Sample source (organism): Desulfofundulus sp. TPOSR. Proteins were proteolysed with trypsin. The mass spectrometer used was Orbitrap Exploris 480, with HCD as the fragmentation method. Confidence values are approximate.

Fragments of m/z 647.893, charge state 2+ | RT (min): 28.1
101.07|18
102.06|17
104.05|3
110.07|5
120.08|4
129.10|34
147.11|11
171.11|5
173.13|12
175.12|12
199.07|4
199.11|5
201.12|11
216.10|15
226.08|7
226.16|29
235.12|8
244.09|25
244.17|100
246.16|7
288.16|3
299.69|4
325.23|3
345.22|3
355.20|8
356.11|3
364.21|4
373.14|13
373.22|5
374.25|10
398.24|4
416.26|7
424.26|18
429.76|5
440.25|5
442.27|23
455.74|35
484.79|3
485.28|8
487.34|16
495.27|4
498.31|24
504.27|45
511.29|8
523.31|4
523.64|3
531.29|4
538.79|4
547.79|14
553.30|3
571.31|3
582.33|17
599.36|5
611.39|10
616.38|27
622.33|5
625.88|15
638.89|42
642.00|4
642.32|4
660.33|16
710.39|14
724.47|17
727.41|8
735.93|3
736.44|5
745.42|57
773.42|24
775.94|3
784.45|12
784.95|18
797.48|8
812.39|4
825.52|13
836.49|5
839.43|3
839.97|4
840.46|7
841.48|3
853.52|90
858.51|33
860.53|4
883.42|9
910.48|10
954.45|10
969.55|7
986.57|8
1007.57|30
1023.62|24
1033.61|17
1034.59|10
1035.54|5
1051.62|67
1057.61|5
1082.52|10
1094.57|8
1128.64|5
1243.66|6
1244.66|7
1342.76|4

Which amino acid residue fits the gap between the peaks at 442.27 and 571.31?
Spacing 129.04 -> glutamate (E), residue mass 129.04.

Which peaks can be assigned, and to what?
mz,ion
147.11,y1
244.17,y2
345.22,y3
442.27,y4
571.31,y5
797.48,y7
498.31,b4
611.39,b5
724.47,b6
853.52,b7
1051.62,b9
129.10,y1-H2O
226.16,y2-H2O
424.26,y4-H2O
553.30,y5-H2O
836.49,b7-NH3
1033.61,b9-H2O
1034.59,b9-NH3
825.52,a7
1023.62,a9
638.89,p-H2O²⁺
102.06,immonium E

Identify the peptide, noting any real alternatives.
RLIDILEPTPK
Conf.: very high, 99%

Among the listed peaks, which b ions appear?
b4, b5, b6, b7 and b9.

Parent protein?
Small ribosomal subunit protein uS10 (rpsJ, A0A6N7IMM8, Desulfofundulus thermobenzoicus), residues 72 to 82; the same sequence is also encoded elsewhere (other genes: 1).